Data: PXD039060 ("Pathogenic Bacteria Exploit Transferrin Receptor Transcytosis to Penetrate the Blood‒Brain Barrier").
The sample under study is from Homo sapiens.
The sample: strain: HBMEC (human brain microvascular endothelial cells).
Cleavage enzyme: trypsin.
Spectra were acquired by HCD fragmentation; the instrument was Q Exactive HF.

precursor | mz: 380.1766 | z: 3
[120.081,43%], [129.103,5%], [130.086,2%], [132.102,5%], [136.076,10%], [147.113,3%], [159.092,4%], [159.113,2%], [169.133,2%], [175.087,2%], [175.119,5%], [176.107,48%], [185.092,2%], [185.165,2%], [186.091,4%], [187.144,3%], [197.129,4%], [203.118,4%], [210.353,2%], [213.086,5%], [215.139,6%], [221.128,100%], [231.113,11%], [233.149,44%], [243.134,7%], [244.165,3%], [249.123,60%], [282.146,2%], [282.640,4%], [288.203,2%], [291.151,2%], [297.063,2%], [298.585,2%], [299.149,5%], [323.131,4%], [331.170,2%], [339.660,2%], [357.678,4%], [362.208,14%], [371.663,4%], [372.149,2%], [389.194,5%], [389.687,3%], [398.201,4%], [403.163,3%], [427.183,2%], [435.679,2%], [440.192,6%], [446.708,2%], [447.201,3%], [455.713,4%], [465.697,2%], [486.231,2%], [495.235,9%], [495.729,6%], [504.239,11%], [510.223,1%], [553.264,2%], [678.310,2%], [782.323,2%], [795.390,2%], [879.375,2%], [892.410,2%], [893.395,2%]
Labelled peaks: 147.113 y_1 +K | 244.165 y_2 +P | 795.390 y_7 | 398.201 y_7^2 | 455.713 y_8^2 +D | 504.239 y_9^2 +P | 129.103 y_1-H2O | 130.086 y_1-NH3 | 678.310 y_6-H2O | 339.660 y_6-H2O^2 | 389.194 y_7-H2O^2 | 389.687 y_7-NH3^2 | 892.410 y_8-H2O | 893.395 y_8-NH3 | 446.708 y_8-H2O^2 | 447.201 y_8-NH3^2 | 495.235 y_9-H2O^2 | 495.729 y_9-NH3^2
Candidate peptides:
1) MPDVDISVPK with a calcium ion in place of two protons (+37.947 Da); the site is not settled, 40%